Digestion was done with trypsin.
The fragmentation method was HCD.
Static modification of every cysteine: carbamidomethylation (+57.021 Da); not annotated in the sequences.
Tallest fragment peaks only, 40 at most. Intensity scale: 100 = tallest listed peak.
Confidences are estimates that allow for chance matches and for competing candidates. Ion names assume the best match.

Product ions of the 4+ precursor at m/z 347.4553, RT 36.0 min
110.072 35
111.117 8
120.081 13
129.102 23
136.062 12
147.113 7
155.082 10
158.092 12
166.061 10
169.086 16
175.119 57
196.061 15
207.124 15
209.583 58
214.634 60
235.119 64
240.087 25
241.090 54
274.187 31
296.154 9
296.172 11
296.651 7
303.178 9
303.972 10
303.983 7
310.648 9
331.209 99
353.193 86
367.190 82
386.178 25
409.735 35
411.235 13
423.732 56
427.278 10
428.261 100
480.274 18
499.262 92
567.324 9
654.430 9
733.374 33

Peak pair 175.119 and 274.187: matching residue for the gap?
The step is 99.068; valine (V) has residue mass 99.068 and matches it.

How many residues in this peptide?
12 residues.

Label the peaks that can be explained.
{"175.12": "y1", "274.19": "y2", "331.21": "y3", "428.26": "y4", "214.63": "y4^2+", "654.43": "y6", "499.26": "b4", "733.37": "b6", "367.19": "b6^2+", "423.73": "b7^2+", "480.27": "b8^2+", "158.09": "y1-NH3", "411.24": "y4-NH3", "155.08": "int(PG)", "207.12": "int(PH-CO)", "235.12": "int(PH)", "386.18": "int(NRD)", "110.07": "immonium H"}

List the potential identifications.
INRDPHLLPGVR - confident